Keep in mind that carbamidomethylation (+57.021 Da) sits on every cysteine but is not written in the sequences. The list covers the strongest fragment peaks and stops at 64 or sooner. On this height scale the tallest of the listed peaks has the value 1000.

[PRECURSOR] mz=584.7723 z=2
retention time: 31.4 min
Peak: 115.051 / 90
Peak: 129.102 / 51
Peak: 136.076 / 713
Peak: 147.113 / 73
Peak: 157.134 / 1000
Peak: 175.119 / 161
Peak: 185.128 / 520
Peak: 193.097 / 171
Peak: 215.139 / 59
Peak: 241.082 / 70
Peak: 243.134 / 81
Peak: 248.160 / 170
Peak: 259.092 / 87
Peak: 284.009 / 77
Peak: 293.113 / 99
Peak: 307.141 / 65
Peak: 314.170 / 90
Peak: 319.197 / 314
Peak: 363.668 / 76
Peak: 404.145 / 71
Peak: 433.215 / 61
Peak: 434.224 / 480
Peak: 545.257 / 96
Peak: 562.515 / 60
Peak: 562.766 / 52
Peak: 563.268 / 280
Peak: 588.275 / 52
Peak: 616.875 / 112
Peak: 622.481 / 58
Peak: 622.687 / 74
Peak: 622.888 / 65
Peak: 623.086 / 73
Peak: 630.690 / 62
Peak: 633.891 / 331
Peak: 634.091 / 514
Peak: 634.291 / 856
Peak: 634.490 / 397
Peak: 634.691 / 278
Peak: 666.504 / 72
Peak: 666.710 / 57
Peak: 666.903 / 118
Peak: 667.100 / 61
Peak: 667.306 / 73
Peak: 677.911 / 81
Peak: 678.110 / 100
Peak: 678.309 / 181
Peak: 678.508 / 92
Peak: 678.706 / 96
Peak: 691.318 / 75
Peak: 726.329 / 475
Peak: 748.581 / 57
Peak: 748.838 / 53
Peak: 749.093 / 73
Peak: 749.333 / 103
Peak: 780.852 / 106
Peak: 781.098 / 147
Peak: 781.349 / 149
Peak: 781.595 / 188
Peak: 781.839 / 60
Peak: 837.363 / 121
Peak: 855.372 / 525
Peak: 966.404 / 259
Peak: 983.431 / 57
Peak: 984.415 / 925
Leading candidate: ALEEYEN[Deamidated]ATK
Estimated confidence: 99%
Next best: -
Modified residues: deamidation on N7 | Chemical formula: C50H77N11O21 | Error: +0.4 ppm | Share of listed intensity explained: 54% | Organism: Homo sapiens | Neutral mass: 1167.530 Da
Annotated peaks:
Peak: 115.051 / 90 "?"
Peak: 129.102 / 51 "y1-H2O"
Peak: 136.076 / 713 "Y immonium"
Peak: 147.113 / 73 "y1"
Peak: 157.134 / 1000 "a2"
Peak: 175.119 / 161 "?"
Peak: 185.128 / 520 "b2"
Peak: 193.097 / 171 "?"
Peak: 215.139 / 59 "LE-CO internal"
Peak: 241.082 / 70 "EE-H2O internal"
Peak: 243.134 / 81 "LE internal"
Peak: 248.160 / 170 "y2"
Peak: 259.092 / 87 "EE internal"
Peak: 284.009 / 77 "?"
Peak: 293.113 / 99 "EY internal"
Peak: 307.141 / 65 "?"
Peak: 314.170 / 90 "b3"
Peak: 319.197 / 314 "y3"
Peak: 363.668 / 76 "y6++"
Peak: 404.145 / 71 "?"
Peak: 433.215 / 61 "?"
Peak: 434.224 / 480 "y4"
Peak: 545.257 / 96 "y5-H2O"
Peak: 562.515 / 60 "?"
Peak: 562.766 / 52 "?"
Peak: 563.268 / 280 "y5"
Peak: 588.275 / 52 "?"
Peak: 616.875 / 112 "?"
Peak: 622.481 / 58 "?"
Peak: 622.687 / 74 "?"
Peak: 622.888 / 65 "?"
Peak: 623.086 / 73 "?"
Peak: 630.690 / 62 "?"
Peak: 633.891 / 331 "?"
Peak: 634.091 / 514 "?"
Peak: 634.291 / 856 "?"
Peak: 634.490 / 397 "?"
Peak: 634.691 / 278 "?"
Peak: 666.504 / 72 "?"
Peak: 666.710 / 57 "?"
Peak: 666.903 / 118 "?"
Peak: 667.100 / 61 "?"
Peak: 667.306 / 73 "?"
Peak: 677.911 / 81 "?"
Peak: 678.110 / 100 "?"
Peak: 678.309 / 181 "?"
Peak: 678.508 / 92 "?"
Peak: 678.706 / 96 "?"
Peak: 691.318 / 75 "?"
Peak: 726.329 / 475 "y6"
Peak: 748.581 / 57 "?"
Peak: 748.838 / 53 "?"
Peak: 749.093 / 73 "?"
Peak: 749.333 / 103 "?"
Peak: 780.852 / 106 "?"
Peak: 781.098 / 147 "?"
Peak: 781.349 / 149 "?"
Peak: 781.595 / 188 "?"
Peak: 781.839 / 60 "?"
Peak: 837.363 / 121 "y7-H2O"
Peak: 855.372 / 525 "y7"
Peak: 966.404 / 259 "y8-H2O"
Peak: 983.431 / 57 "?"
Peak: 984.415 / 925 "y8"

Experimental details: The sample was obtained from Homo sapiens. Proteolysis was carried out with trypsin. Note that fragmentation was by HCD.